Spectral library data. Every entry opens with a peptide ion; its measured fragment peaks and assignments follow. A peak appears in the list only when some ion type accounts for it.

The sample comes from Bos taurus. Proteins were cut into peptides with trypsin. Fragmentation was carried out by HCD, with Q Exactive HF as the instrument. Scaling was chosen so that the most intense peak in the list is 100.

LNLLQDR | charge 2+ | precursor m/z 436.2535
  158.09 [14] (y1-NH3+)
  175.12 [79] (y1+)
  200.14 [36] (a2+)
  211.11 [24] (b2-NH3+)
  228.13 [100] (b2+)
  290.15 [10] (y2+)
  341.22 [24] (b3+)
  400.20 [13] (y3-H2O+)
  401.18 [10] (y3-NH3+)
  418.20 [73] (y3+)
  531.29 [67] (y4+)
  644.37 [73] (y5+)
  741.38 [16] (y6-NH3+)
Confidence: almost certain, 98%